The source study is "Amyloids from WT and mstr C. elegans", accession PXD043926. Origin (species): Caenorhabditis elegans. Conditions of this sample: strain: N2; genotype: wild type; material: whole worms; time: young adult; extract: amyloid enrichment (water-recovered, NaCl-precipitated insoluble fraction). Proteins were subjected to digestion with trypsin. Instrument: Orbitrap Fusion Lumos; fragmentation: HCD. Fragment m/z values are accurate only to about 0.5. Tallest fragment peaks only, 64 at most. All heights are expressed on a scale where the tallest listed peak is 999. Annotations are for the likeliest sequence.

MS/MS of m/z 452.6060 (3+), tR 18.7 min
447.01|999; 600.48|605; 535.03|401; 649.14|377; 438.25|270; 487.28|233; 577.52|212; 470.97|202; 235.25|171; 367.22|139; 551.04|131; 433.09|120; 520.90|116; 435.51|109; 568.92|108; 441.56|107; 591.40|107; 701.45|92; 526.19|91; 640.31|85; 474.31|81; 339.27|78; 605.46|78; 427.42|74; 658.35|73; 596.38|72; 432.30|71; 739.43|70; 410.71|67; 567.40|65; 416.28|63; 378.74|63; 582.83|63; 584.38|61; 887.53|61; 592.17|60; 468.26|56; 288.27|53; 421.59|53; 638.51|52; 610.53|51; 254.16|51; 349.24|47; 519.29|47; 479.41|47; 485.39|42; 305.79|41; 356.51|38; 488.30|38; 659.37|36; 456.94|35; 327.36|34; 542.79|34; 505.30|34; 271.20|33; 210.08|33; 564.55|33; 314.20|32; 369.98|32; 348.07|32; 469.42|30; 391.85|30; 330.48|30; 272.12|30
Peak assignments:
* 235.25 = b4^2+
* 288.27 = y2
* 378.74 = b6^2+
* 416.28 = y3
* 435.51 = b7^2+ or y7-H2O^2+
* 447.01 = prec-H2O^3+
* 470.97 = b8^2+
* 487.28 = y4
* 488.30 = y4 13C
* 535.03 = b9^2+
* 551.04 = y9^2+
* 591.40 = b10^2+ or y10-H2O^2+
* 600.48 = y5 or y10^2+
* 701.45 = y6
* 887.53 = y7
Putative peptide: RVGRWTLAQLR, confident
Elemental formula: C60H102N22O14; Precursor error: +1.2 ppm; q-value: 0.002